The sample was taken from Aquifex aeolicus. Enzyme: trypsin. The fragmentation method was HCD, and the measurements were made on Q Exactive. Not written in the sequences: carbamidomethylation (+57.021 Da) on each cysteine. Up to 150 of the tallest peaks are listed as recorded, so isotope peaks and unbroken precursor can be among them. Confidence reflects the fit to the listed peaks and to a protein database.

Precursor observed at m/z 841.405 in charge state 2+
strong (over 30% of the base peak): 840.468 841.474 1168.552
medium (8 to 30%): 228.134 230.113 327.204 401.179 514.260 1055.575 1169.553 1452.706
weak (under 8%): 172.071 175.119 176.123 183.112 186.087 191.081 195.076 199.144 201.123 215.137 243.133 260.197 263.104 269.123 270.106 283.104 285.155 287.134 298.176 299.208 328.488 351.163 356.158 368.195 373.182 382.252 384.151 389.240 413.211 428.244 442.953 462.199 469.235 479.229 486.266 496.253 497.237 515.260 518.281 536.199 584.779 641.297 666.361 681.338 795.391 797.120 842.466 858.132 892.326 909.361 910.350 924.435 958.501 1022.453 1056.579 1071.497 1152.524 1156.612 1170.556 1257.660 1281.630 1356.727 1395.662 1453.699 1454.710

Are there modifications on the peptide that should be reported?
No, nothing to report.

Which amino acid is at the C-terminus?
Lysine, symbol K.

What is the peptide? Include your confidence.
TQGNLPFENYEEIK (0.99)

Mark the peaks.
172.071: internal-GN, 186.087: internal-QG, 215.137: internal-EI-CO, 228.134: internal-NL, 230.113: b2, 243.133: internal-EI, 260.197: y2, 269.123: b3-H2O, 270.106: b3-NH3, 285.155: internal-GNL, 287.134: b3, 373.182: a4, 384.151: b4-NH3, 389.240: y3, 401.179: b4, 413.211: internal-QGNL, 486.266: a5, 496.253: b5-H2O, 497.237: b5-NH3, 514.260: b5, 515.260: b5 13C, 518.281: y4, 536.199: internal-ENYE, 584.779: y9²⁺, 681.338: y5, 795.391: y6, 924.435: y7, 1071.497: y8, 1168.552: y9, 1169.553: y9 13C, 1170.556: y9 13C2, 1281.630: y10, 1395.662: y11, 1452.706: y12, 1453.699: y12 13C, 1454.710: y12 13C2

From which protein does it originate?
Uncharacterized protein (aq_378, O66700), residues 75 to 88.

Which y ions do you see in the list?
y2, y3, y4, y5, y6, y7, y8, y9, y10, y11 and y12.